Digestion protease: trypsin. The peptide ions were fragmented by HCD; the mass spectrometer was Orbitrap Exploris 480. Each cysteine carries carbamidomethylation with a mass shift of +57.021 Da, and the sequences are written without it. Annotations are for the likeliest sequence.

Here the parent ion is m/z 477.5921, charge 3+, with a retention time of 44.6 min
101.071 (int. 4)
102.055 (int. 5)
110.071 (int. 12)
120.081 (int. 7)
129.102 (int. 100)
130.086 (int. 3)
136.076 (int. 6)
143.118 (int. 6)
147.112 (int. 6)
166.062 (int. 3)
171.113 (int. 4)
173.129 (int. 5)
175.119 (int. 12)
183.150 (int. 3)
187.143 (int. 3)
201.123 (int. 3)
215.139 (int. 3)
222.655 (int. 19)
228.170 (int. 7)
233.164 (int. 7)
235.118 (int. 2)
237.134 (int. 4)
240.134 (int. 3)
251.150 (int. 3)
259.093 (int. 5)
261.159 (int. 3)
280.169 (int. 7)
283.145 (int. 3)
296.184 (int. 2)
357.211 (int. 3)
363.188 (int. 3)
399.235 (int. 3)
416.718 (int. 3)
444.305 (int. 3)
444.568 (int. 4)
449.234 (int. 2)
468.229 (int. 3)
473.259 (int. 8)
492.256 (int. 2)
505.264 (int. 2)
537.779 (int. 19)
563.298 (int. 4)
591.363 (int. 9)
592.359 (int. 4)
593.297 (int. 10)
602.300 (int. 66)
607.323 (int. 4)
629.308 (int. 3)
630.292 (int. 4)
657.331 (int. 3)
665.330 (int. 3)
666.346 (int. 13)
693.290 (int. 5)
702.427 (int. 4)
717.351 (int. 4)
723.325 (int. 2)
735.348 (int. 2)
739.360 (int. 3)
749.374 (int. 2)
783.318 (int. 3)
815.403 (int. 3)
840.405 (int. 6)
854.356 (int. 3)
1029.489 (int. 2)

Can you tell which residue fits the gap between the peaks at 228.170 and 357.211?
The spacing of 129.041 matches glutamate (E), whose residue mass is 129.043.

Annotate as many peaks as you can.
175.119 (y1), 444.305 (y3), 222.655 (y3++), 280.169 (y4++), 416.718 (y7++), 473.259 (y8++), 537.779 (y9++), 602.300 (y10++), 666.346 (y11++), 444.568 (y11+++), 228.170 (b2), 357.211 (b3), 657.331 (y5-NH3), 815.403 (y7-NH3), 593.297 (y10-H2O++), 235.118 (b4-NH3++), 102.055 (immonium E)

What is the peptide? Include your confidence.
* VKEEISADDLRR (confidence 99%)